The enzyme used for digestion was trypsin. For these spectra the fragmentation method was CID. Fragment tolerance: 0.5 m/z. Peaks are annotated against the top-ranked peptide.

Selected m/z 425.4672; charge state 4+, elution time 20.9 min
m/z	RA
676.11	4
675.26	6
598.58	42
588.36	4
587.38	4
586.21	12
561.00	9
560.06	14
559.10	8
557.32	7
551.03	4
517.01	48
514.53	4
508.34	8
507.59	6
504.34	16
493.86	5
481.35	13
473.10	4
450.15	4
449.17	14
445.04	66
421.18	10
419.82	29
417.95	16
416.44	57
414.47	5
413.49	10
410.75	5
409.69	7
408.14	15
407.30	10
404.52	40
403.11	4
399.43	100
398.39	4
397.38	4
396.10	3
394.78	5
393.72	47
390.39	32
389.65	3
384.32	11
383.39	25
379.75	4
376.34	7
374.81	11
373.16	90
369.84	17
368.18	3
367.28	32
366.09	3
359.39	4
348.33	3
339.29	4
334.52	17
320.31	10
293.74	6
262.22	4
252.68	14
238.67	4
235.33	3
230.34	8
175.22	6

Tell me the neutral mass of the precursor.
Result 1697.840 Da; calc: (m/z − 1.00728) × 4.

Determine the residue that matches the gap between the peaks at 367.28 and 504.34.
gap=137.06; residue=histidine (H); residue mass=137.06

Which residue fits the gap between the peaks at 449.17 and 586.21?
Between the peaks lies a gap of 137.04, matching histidine (H), for which the residue mass is 137.06.

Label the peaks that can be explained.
{"y1": 175.22, "b2++": 252.68, "b1": 367.28, "b1 isotope": 368.18, "b4++": 369.84, "y9+++": 399.43, "parent-H2O++++": 421.18, "y10+++": 445.04, "y3": 449.17, "y3 isotope": 450.15, "y7++": 481.35, "b2": 504.34, "y8++": 517.01, "y4": 586.21, "y4 isotope": 587.38, "y9++": 598.58}

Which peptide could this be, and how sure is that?
1. (tmt)-HHYALYVHNC(cam)R, probability 0.99

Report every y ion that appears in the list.
y1, y3, y4, y7, y8, y9 and y10.